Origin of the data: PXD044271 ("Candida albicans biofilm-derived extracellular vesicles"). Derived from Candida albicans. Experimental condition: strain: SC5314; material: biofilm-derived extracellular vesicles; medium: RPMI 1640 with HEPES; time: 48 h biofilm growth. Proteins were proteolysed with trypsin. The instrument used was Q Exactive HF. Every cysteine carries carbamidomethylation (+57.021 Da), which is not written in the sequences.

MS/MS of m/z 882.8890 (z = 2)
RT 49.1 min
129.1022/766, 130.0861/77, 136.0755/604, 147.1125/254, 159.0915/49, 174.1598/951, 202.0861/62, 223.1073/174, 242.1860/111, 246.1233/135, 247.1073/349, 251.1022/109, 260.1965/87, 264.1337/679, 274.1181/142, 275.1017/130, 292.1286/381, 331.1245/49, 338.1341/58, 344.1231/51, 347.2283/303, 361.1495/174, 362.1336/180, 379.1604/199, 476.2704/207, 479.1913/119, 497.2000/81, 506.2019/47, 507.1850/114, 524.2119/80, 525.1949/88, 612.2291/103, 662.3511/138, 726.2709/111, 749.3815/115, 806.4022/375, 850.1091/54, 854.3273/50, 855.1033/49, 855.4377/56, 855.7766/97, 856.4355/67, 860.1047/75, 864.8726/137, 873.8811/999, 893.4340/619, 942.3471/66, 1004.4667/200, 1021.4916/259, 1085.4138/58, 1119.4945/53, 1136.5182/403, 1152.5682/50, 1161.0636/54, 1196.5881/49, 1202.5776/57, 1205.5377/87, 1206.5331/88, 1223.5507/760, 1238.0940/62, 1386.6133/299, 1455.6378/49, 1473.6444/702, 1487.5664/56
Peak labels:
y1: 147.11
y2: 260.20
y3: 347.23
y4: 476.27
y5: 662.35
y6: 749.38
y7: 806.40
y8: 893.43
y9: 1021.49
y10: 1136.52
y11: 1223.55
y12: 1386.61
y13: 1473.64
b2: 292.13
b3: 379.16
y1-18: 129.10
y1-17: 130.09
y2-18: 242.19
y9-17: 1004.47
y10-17: 1119.49
y11-18: 1205.54
y11-17: 1206.53
y13-18: 1455.64
b2-18: 274.12
b2-17: 275.10
b3-18: 361.15
b3-17: 362.13
b4-18: 524.21
b4-17: 525.19
b5-17: 612.23
b6-18: 726.27
b7-18: 854.33
b8-17: 942.35
b10-18: 1085.41
b13-18: 1487.57
a2: 264.13
prec-18^2: 873.88
int YS-28: 223.11
int YS: 251.10
int SDQ: 331.12
int SYS: 338.13
immonium Y: 136.08
immonium W: 159.09
Candidate peptides:
* QYSYSDQSGSWESIK, 99%
Calculated monoisotopic mass: 1763.7639 Da
Precursor error: -0.2 ppm
Bond coverage: 13 of 14
Species: Candida albicans